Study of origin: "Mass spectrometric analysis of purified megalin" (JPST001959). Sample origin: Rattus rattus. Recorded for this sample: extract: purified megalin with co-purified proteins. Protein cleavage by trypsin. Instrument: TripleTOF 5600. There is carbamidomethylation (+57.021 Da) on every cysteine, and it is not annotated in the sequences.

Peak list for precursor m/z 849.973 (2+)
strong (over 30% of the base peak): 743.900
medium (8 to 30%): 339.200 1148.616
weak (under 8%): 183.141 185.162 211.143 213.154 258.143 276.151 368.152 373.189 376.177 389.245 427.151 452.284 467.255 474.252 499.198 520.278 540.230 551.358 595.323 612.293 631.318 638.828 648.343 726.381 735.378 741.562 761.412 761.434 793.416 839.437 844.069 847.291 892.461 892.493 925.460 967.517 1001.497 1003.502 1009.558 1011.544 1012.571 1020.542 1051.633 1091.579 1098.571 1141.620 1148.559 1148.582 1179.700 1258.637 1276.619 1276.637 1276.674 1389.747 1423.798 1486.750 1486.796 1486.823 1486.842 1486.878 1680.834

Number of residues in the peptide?
15 residues long.

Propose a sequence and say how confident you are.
{"IVPLQGAQMLQMLEK": "99%"}

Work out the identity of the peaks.
185.162 a2, 258.143 y2-H2O, 276.151 y2, 389.245 y3, 520.278 y4, 551.358 b5, 595.323 int PLQGAQ, 631.318 y5-NH3, 638.828 y11++, 648.343 y5, 735.378 y13-NH3++, 743.900 y13++, 761.412 y6, 793.416 y14++, 892.461 y7, 1003.502 y8-NH3, 1020.542 y8, 1091.579 y9, 1148.582 y10, 1258.637 y11-H2O, 1276.637 y11, 1389.747 y12, 1423.798 b13, 1486.796 y13

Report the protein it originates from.
Glycine N-acyltransferase (Glyat, Q5PQT3, Rattus norvegicus), residues 2 to 16.

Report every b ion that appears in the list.
b5 and b13.